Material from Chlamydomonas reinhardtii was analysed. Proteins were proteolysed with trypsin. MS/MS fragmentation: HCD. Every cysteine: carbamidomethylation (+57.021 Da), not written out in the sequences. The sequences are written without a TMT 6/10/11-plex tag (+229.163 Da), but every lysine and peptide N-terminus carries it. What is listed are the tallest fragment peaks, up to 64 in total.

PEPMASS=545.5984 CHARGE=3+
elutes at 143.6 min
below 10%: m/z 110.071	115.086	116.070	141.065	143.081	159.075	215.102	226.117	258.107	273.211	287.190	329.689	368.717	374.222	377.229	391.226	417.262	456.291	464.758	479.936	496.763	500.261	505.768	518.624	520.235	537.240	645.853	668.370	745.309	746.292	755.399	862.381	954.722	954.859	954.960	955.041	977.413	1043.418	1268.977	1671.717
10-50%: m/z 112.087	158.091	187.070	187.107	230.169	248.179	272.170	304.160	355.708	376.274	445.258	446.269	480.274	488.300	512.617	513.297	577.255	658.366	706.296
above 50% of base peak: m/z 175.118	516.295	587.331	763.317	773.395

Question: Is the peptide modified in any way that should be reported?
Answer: Modifications to report: none.

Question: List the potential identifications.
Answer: GSAAAADVGEGSEER
Confidence: very strong, 99%
Not ruled out: none

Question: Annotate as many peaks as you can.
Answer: 112.09 R-NH3 immonium; 115.09 AA-CO internal; 141.07 SA-H2O internal; 143.08 AA internal; 158.09 y1-NH3; 159.08 SA internal; 175.12 y1; 187.07 AD internal; 187.11 DV-CO internal; 215.10 DV internal; 230.17 cleaved tag; 258.11 AAD internal; 287.19 b1; 304.16 y2; 374.22 b2; 417.26 a3; 445.26 b3; 488.30 a4; 516.30 b4; 520.24 y4; 577.26 y5; 587.33 b5; 658.37 b6; 706.30 y6; 745.31 y7-H2O; 746.29 y7-NH3; 763.32 y7; 773.40 b7; 862.38 y8; 977.41 y9

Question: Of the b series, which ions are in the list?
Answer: b1, b2, b3, b4, b5, b6 and b7.

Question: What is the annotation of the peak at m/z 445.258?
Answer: Ion b3 is the peak at m/z 445.258: the first 3 residues (GSA), charge 1+.

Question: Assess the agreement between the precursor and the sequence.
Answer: The calculated value is m/z 545.5988, and the resulting error is -0.8 ppm.